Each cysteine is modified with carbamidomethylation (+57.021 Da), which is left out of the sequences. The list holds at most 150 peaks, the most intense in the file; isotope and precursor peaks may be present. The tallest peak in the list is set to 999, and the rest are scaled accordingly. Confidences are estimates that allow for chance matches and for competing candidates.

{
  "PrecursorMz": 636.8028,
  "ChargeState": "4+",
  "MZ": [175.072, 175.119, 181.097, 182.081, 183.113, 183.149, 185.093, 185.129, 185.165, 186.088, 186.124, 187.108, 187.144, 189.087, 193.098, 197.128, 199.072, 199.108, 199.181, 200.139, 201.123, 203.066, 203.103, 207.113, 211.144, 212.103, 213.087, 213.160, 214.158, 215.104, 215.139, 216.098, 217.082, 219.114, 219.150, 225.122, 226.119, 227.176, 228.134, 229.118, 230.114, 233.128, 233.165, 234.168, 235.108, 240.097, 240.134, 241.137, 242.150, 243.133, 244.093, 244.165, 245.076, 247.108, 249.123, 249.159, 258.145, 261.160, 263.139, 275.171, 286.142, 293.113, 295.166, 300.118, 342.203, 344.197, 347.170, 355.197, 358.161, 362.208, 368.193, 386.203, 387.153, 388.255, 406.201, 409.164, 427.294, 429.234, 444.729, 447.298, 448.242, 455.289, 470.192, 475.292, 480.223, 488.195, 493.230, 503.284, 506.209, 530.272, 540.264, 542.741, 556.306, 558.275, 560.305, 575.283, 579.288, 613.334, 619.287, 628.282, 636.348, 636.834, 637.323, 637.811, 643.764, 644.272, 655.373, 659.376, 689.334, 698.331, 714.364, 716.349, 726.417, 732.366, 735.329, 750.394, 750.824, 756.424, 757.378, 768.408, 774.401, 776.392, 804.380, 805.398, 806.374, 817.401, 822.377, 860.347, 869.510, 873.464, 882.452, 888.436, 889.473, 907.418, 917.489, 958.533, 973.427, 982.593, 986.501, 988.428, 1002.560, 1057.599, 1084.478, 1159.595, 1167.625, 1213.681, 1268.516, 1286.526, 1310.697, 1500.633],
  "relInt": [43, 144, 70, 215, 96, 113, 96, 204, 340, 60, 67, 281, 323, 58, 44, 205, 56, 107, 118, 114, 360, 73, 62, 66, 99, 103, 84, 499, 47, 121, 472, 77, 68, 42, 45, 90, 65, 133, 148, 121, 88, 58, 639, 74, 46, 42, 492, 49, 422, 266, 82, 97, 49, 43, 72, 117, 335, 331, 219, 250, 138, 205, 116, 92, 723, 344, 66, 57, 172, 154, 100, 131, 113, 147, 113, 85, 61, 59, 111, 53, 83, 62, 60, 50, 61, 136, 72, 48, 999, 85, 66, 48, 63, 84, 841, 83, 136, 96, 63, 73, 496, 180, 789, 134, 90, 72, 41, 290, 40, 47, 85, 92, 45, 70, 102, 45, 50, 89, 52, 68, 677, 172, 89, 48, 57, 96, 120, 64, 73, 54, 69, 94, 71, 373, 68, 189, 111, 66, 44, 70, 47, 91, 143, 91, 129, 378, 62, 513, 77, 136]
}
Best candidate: GSLQPGTSHVNEFDSDVDVGDLQK (probable, 90%)
Modified residues: none; Theoretical neutral mass: 2543.1776 Da; Mass error: +1.8 ppm; Backbone bonds with an ion: 10 of 23; Order not shown by the fragments: G1-L3, P5-D14, S15-D16, Q23-K24
Fragment matches: 240.134 b3-H2O, 241.137 b3-H2O M+1, 258.145 b3, 275.171 y2, 368.193 b4-H2O, 386.203 b4, 388.255 y3, 503.284 y4, 560.305 y5, 659.376 y6, 735.329 b14^2, 757.378 y7-NH3, 774.401 y7, 873.464 y8

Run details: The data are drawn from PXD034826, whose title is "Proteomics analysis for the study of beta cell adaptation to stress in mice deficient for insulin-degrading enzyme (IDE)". Species of origin: Mus musculus. Conditions of this sample: strain: NOD; material: pancreatic islets. The proteins underwent trypsin digestion. The measurements were made on timsTOF. Fragment peaks have been charge-reduced to 1+ wherever their charge could be determined.